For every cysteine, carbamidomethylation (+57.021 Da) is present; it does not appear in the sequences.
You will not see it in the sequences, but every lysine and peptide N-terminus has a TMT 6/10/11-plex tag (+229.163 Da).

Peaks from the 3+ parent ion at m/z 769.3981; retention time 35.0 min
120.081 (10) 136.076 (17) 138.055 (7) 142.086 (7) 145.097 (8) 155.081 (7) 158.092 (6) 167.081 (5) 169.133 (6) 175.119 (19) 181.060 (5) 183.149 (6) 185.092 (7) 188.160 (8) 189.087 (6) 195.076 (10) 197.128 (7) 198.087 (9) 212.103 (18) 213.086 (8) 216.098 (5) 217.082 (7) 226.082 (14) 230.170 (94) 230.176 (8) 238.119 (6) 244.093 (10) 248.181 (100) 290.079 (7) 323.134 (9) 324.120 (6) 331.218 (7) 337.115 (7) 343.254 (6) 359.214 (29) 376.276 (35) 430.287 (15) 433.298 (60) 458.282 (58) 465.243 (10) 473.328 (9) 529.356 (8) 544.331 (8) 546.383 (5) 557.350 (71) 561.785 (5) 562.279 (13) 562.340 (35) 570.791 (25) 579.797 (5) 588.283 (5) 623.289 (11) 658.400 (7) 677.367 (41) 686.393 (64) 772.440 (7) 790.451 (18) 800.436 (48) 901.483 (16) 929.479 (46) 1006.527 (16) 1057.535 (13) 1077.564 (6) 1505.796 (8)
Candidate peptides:
* EVVENEQTAASELDEGK: confident, 99%
Formula: C91[13C]8H162N22[15N]2O38
Monoisotopic mass: 2305.1691 Da
Precursor mass error: +1.5 ppm
Backbone bonds with an ion: 14 of 16
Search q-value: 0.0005
Source protein: Erythrocyte membrane protein band 4.1-like 2 (Epb41l2, A0A0G2K162)
Protein positions: 29-45
Observed mass: 2305.172 Da
Residues the ladder does not order: T8-A9, S11-E12
Labelled peaks:
* 376.28 = y1
* 433.30 = y2
* 562.34 = y3
* 677.37 = y4
* 790.45 = y5
* 1006.53 = y7
* 1077.56 = y8
* 359.21 = b1
* 458.28 = b2
* 557.35 = b3
* 686.39 = b4
* 800.44 = b5
* 929.48 = b6
* 1057.54 = b7
* 544.33 = y3-H2O
* 772.44 = y5-H2O
* 901.48 = y6-H2O
* 331.22 = a1
* 430.29 = a2
* 529.36 = a3
* 658.40 = a4
* 189.09 = internal SE-CO
* 216.10 = internal EN-CO
* 217.08 = internal SE
* 226.08 = internal EN-H2O
* 244.09 = internal EN
* 230.17 = tag ion

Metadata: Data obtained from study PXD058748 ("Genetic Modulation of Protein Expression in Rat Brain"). Organism of origin: Rattus norvegicus. Conditions of this sample: material: whole brain. The protease used was trypsin. Fragmentation was carried out by HCD, with Orbitrap Fusion as the instrument.